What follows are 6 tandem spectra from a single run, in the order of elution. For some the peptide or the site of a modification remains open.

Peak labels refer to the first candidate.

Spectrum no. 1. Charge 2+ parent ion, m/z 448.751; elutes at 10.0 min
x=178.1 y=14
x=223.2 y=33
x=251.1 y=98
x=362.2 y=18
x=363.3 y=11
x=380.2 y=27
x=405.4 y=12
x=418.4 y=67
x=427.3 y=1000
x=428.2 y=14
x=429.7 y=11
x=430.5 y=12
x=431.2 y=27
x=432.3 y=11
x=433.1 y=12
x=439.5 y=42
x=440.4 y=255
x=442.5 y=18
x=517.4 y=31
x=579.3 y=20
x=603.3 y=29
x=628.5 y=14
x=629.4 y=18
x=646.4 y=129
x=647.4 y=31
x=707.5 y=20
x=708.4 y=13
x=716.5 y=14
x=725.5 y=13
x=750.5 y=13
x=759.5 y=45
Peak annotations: 517.4 = y5, 646.4 = y6, 759.5 = y7, 251.1 = b2, 380.2 = b3, 579.3 = b6, 223.2 = a2, 647.4 = y6 isotope
Potential peptides:
1. HLEAGAK[Carbamyl]K | 0.45
2. HIEAGAK[Carbamyl]K | 0.45
Neutral mass: 895.487 Da

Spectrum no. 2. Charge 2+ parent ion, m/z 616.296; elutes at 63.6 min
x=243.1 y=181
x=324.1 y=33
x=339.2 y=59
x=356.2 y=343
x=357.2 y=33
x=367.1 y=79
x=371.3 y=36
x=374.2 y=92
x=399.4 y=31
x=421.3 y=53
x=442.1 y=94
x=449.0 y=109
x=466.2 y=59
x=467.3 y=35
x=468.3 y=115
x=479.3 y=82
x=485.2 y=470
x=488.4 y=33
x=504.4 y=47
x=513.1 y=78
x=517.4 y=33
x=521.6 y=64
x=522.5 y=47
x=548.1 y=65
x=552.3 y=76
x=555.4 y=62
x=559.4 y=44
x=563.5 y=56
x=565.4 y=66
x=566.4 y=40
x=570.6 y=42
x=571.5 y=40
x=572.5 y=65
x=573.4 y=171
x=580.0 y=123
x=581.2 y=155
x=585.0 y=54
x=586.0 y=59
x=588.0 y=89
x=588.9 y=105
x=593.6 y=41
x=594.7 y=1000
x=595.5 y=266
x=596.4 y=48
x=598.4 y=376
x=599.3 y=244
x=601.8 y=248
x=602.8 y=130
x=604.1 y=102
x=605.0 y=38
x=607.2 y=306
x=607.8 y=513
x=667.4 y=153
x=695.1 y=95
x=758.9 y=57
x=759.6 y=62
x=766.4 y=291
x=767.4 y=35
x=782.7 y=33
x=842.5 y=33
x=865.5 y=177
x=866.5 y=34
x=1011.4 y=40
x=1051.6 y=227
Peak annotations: 504.4 = y5, 667.4 = y6, 766.4 = y7, 865.5 = y8, 1051.6 = y9, 367.1 = b2, 466.2 = b3, 565.4 = b4, 842.5 = b6, 1011.4 = b8-NH3, 339.2 = a2, 607.2 = parent-H2O++, 767.4 = y7 isotope, 866.5 = y8 isotope
Potential peptides:
1. [Carbamyl]-HWVVYNADGK | 0.90
Modified residues: carbamylation on the N-terminus; Bonds covered: 6 of 9; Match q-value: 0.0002; Neutral mass: 1230.577 Da

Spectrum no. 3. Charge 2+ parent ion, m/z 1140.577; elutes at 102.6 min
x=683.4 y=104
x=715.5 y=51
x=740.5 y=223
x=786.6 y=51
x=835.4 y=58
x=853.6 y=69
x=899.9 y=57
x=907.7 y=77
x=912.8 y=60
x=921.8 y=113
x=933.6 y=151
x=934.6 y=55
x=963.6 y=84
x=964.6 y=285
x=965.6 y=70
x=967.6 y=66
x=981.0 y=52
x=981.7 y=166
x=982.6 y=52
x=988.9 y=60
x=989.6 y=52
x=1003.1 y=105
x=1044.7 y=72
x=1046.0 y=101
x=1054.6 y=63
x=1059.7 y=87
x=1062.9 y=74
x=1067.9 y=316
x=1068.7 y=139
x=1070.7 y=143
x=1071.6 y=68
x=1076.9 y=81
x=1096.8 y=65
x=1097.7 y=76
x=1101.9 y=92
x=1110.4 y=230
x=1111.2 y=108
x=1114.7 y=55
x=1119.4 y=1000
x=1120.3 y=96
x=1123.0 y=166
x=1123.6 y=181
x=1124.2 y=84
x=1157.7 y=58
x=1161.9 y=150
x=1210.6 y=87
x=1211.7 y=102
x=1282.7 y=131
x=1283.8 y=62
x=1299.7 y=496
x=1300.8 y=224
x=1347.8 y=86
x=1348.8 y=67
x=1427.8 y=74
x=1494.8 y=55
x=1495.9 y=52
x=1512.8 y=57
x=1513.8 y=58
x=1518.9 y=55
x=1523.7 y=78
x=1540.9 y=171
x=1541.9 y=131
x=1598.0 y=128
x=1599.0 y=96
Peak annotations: 683.4 = y5, 740.5 = y6, 853.6 = y7, 981.7 = y8, 1096.8 = y9, 1210.6 = y10, 1347.8 = y11, 1494.8 = y12, 715.5 = b6, 786.6 = b7, 933.6 = b8, 1070.7 = b9, 1299.7 = b11, 1427.8 = b12, 1540.9 = b13, 1598.0 = b14, 1067.9 = b18++, 835.4 = y7-H2O, 963.6 = y8-H2O, 964.6 = y8-NH3, 1282.7 = b11-NH3, 1523.7 = b13-NH3, 1003.1 = b17++ or y17-H2O++, 934.6 = b8 isotope, 965.6 = y8-NH3 isotope, 982.6 = y8 isotope, 1071.6 = b9 isotope, 1283.8 = b11-NH3 isotope, 1300.8 = b11 isotope, 1348.8 = y11 isotope, 1495.9 = y12 isotope, 1541.9 = b13 isotope, 1599.0 = b14 isotope
Potential peptides:
1. [Carbamyl]-ITLTSRAFHNDQLGPFYEK | 0.85
2. other | 0.15
Modified residues: carbamylation on the N-terminus; Bonds covered: 10 of 18; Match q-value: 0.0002; Neutral mass: 2279.139 Da

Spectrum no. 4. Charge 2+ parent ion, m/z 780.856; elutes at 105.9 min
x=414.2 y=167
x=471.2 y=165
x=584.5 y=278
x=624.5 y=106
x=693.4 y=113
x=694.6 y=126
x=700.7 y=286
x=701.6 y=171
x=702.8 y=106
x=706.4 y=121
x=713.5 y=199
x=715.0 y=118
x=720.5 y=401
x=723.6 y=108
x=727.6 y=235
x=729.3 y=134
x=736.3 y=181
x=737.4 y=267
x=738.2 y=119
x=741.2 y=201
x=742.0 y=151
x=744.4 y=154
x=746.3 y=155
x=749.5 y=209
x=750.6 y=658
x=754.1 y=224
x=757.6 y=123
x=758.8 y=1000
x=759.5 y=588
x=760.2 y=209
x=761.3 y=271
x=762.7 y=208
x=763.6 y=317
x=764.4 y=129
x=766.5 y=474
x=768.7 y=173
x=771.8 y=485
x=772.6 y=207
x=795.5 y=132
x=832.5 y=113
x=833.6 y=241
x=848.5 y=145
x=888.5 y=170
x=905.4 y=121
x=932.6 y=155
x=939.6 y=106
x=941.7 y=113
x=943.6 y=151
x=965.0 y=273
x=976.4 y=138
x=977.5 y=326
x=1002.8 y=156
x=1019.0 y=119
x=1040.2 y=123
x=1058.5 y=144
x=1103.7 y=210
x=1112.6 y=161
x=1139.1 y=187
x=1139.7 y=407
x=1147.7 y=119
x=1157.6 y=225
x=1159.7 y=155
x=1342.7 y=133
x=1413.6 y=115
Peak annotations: 848.5 = y8, 977.5 = y9, 1147.7 = y11, 414.2 = b3, 471.2 = b4, 584.5 = b5, 713.5 = b6, 1058.5 = b9, 1157.6 = b10, 1342.7 = b12, 939.6 = b8-H2O, 1139.7 = b10-H2O, 771.8 = parent-H2O++
Potential peptides:
1. [Carbamyl]-QELGIEDETVGQEA | 0.90
Modified residues: carbamylation on the N-terminus; Bonds covered: 7 of 13; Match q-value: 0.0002; Neutral mass: 1559.697 Da

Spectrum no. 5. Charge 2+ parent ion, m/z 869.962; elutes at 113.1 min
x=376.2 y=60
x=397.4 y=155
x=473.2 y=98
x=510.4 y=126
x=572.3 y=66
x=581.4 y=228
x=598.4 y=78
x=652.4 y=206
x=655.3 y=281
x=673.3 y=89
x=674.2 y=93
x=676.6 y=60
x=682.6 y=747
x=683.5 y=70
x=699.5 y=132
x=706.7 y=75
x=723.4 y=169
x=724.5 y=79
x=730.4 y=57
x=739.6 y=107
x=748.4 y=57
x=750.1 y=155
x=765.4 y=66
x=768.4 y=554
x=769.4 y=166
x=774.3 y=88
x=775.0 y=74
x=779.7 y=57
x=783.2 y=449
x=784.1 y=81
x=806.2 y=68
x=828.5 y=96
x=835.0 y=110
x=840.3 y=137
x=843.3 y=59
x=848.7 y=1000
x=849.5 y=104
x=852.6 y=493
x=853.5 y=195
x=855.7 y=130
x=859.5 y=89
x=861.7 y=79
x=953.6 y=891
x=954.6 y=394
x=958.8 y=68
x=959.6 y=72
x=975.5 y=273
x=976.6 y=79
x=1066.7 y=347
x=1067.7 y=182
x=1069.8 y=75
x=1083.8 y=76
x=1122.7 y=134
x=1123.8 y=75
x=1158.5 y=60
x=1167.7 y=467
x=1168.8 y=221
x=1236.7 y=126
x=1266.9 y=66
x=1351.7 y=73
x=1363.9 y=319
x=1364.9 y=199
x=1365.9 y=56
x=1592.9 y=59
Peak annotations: 397.4 = y3, 510.4 = y4, 581.4 = y5, 652.4 = y6, 723.4 = y7, 852.6 = y8, 953.6 = y9, 1066.7 = y10, 1167.7 = y11, 1266.9 = y12, 1363.9 = y13, 682.6 = y13++, 739.6 = y14++, 783.2 = y15++, 376.2 = b3, 473.2 = b4, 572.3 = b5, 673.3 = b6, 1158.5 = b11, 1592.9 = b15, 655.3 = b6-H2O, 768.4 = b7-H2O, 859.5 = a8, 724.5 = y7 isotope, 853.5 = y8 isotope, 954.6 = y9 isotope, 1067.7 = y10 isotope, 1168.8 = y11 isotope, 1364.9 = y13 isotope
Potential peptides:
1. [Carbamyl]-MSNPVTITEAAALHIK | 0.85
2. other | 0.15
Modified residues: carbamylation on the N-terminus; Bonds covered: 14 of 15; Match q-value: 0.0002; Neutral mass: 1737.909 Da

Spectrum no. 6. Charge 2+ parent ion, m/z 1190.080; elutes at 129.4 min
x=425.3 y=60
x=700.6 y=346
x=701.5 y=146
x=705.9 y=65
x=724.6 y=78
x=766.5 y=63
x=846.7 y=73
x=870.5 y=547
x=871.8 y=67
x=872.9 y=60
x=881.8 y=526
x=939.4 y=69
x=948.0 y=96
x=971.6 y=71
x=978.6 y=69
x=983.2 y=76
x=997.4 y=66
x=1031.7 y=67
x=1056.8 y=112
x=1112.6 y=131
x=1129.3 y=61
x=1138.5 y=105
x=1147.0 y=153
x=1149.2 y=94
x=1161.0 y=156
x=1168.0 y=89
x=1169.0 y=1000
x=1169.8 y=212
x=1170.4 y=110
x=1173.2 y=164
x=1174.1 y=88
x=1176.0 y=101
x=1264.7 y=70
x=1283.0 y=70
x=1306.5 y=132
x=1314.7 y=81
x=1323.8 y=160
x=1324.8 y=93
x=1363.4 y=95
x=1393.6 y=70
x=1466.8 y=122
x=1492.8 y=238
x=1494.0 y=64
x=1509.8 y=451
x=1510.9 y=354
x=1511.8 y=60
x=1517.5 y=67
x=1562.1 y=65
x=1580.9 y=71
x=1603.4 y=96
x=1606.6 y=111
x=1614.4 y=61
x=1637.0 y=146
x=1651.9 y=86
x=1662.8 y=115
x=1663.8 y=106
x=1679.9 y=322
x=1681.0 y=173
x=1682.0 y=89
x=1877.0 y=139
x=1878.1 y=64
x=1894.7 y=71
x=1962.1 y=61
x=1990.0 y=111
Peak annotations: 700.6 = y6, 870.5 = y8, 1056.8 = y10, 881.8 = y15++, 1877.0 = y16, 939.4 = y16++, 1323.8 = b11, 1509.8 = b13, 1679.9 = b15, 1492.8 = b13-NH3, 1662.8 = b15-NH3, 1651.9 = a15, 701.5 = y6 isotope, 1324.8 = b11 isotope, 1510.9 = b13 isotope, 1663.8 = b15-NH3 isotope, 1681.0 = b15 isotope, 1878.1 = y16 isotope
Potential peptides:
1. [Carbamyl]-IASTSDC[Carbamidomethyl]RLFEADGLPVIDEK | 0.30
2. other | 0.70
Neutral mass: 2378.145 Da

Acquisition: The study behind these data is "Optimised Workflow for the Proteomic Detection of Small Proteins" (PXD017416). Taxon: Bacillus subtilis subsp. subtilis str. 168. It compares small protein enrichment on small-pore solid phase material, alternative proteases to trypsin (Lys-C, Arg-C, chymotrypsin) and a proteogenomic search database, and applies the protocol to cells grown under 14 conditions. Experimental condition: strain: 168 trp+; material: cells; extract: Lys-C digest; method: LTQ Orbitrap Elite, CID. Peptides were generated by digestion with trypsin. Ion dissociation was performed by CID. Expect fragment mass errors of up to 0.5 m/z.